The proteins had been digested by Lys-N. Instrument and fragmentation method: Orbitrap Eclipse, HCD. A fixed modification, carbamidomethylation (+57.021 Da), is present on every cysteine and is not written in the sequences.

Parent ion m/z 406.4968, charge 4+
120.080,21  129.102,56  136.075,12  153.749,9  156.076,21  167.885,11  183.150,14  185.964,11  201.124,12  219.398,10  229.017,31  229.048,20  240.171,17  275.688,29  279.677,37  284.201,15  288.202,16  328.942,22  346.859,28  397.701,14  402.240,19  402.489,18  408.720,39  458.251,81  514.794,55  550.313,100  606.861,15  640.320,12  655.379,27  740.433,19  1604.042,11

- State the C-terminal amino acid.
  R, arginine.

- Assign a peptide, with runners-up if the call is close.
  1. KGKPLALVEEIRNR | near certain, 99%

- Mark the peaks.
  y4^2 at 279.677, precursor-NH3^4 at 402.240, precursor-NH3^4 M+1 at 402.489, y6^2 at 408.720, y7^2 at 458.251, y8^2 at 514.794, y9^2 at 550.313, y10^2 at 606.861, y11^2 at 655.379

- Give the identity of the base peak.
  m/z 550.313 is labelled y9^2, which refers to the last 9 residues (ALVEEIRNR), charge 2+.

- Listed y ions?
  y4, y6, y7, y8, y9, y10 and y11.

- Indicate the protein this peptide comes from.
  Cancer-related nucleoside-triphosphatase (NTPCR, Q9BSD7), residues 148 to 161.

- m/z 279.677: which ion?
  The peak at m/z 279.677 belongs to y4^2, i.e. the last 4 residues (IRNR), charge 2+.